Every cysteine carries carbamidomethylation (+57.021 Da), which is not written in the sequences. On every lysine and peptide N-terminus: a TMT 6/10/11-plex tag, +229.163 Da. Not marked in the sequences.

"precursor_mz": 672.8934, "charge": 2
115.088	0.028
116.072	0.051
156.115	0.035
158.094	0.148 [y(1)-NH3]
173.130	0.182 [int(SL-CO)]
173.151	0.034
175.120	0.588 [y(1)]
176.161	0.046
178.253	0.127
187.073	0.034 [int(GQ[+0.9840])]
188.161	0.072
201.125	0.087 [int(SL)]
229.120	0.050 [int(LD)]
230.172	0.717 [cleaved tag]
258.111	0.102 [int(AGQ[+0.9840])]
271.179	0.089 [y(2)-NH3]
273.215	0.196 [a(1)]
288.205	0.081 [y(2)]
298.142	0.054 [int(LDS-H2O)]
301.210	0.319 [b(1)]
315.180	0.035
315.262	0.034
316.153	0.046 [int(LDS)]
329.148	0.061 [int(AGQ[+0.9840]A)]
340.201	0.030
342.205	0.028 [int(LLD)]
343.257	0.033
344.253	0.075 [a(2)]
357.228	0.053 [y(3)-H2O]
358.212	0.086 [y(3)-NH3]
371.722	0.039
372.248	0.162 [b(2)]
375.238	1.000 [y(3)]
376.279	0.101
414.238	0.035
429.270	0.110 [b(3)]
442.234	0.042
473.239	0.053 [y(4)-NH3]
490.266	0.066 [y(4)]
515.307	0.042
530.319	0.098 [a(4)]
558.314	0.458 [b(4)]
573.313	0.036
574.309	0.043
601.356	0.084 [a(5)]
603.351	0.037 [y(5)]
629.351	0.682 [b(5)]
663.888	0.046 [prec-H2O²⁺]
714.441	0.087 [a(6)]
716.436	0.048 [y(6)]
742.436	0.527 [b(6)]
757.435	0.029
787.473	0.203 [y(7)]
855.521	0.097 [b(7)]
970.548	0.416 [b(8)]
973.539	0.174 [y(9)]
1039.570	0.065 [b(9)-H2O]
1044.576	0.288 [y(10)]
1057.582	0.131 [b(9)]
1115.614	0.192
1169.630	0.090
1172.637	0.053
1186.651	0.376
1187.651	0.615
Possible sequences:
* AAGQ[+0.9840]ALLDSLR [confident, 99%]
Modifications: deamidation on Q4; Calculated monoisotopic mass: 1343.7612 Da; Error: +8.2 ppm; Matched intensity: 78%; Bond coverage: 10 of 10; Neutral mass: 1343.772 Da

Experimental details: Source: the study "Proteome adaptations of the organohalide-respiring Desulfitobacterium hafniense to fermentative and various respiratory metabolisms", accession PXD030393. Organism of origin: Desulfitobacterium hafniense DCB-2. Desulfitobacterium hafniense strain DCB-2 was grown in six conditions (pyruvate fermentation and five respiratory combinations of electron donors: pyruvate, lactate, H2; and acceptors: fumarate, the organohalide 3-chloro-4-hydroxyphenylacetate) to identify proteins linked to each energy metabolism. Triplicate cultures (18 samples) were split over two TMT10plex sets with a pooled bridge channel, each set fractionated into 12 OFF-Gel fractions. Sample details: strain: DCB-2; material: cells; extract: OFF-Gel peptide fraction; fraction: 01. Digestion: trypsin. How were the spectra acquired? On Orbitrap Fusion Lumos, using HCD.